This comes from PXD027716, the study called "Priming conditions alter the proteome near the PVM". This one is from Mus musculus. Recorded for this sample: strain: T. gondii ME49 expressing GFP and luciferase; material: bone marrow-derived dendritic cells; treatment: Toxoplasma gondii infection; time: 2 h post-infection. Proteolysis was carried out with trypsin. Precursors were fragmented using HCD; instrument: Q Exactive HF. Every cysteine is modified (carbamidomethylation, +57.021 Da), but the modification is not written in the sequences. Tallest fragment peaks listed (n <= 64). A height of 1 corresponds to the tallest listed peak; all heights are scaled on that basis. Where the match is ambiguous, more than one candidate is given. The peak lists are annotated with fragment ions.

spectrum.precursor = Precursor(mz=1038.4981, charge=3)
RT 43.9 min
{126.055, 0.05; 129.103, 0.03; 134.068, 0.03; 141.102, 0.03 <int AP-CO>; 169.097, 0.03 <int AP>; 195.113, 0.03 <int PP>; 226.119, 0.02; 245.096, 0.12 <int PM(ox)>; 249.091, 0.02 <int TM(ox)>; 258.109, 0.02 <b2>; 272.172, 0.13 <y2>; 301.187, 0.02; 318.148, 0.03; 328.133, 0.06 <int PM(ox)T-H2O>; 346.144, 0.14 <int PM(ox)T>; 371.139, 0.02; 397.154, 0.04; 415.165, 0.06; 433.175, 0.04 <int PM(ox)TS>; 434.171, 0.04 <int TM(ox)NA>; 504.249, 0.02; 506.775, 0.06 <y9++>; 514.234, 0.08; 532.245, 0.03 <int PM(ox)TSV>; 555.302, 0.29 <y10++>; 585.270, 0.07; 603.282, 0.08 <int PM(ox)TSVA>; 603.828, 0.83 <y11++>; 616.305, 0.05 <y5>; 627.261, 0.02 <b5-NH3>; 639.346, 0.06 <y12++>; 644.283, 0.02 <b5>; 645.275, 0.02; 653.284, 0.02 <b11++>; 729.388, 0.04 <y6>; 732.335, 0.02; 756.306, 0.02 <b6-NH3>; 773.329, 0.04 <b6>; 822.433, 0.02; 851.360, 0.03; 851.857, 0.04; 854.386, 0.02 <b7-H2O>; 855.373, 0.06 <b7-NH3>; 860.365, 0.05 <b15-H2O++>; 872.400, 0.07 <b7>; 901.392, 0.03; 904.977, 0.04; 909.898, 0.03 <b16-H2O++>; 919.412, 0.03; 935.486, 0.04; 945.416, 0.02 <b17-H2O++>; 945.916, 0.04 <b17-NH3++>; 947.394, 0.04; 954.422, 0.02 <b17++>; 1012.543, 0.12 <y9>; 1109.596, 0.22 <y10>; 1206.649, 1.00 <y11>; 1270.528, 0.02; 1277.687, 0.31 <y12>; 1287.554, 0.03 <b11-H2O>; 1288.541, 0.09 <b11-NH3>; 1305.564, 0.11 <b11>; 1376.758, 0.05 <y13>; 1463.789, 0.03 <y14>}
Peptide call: QEEKEEVTM(ox)NAPM(ox)TSVAPPPSVLSQEPR [0.99]
Modifications: oxidation on M9 and oxidation on M13
Molecular formula: C130H213N35O49S2
Calculated mass: 3112.4693 Da
Share of listed intensity explained: 85%
Taxon: Mus musculus